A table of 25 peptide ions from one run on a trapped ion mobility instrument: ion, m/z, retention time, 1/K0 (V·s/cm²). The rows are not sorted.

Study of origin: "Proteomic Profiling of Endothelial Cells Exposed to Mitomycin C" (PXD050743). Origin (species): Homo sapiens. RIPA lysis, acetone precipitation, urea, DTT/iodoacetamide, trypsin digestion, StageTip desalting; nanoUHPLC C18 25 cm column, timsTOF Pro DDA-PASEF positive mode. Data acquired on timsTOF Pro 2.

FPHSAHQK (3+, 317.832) RT 4.9 min; 1/K0 = 0.659
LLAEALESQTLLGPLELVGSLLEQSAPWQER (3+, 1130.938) RT 64.4 min; 1/K0 = 1.125
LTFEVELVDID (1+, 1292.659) RT 59.8 min; 1/K0 = 1.536
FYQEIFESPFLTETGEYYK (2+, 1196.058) RT 58.4 min; 1/K0 = 1.259
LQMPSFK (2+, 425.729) RT 29.4 min; 1/K0 = 0.745
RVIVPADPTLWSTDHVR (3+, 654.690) RT 34.0 min; 1/K0 = 0.964
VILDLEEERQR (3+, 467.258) RT 22.6 min; 1/K0 = 0.791
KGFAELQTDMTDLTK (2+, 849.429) RT 36.6 min; 1/K0 = 1.109
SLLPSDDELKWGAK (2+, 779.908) RT 36.9 min; 1/K0 = 1.061
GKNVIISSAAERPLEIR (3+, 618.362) RT 26.1 min; 1/K0 = 0.928
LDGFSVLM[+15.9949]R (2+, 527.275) RT 38.4 min; 1/K0 = 0.867
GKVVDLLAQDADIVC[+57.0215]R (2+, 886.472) RT 41.1 min; 1/K0 = 1.123
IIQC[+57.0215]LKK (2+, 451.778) RT 8.6 min; 1/K0 = 0.809
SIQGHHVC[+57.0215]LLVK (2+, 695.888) RT 16.3 min; 1/K0 = 1.018
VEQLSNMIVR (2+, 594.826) RT 29.1 min; 1/K0 = 0.910
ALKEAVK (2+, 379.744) RT 6.1 min; 1/K0 = 0.748
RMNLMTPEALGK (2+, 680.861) RT 27.0 min; 1/K0 = 0.980
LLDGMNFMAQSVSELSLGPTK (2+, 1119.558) RT 60.3 min; 1/K0 = 1.256
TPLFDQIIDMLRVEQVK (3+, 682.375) RT 62.3 min; 1/K0 = 0.942
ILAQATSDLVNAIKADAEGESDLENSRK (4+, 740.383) RT 50.9 min; 1/K0 = 0.990
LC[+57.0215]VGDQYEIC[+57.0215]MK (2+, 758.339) RT 30.7 min; 1/K0 = 1.023
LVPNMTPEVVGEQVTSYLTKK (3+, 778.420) RT 54.7 min; 1/K0 = 1.022
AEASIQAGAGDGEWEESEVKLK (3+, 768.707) RT 28.3 min; 1/K0 = 0.989
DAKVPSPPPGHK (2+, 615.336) RT 7.5 min; 1/K0 = 0.930
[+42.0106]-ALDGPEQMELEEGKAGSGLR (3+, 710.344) RT 36.5 min; 1/K0 = 0.987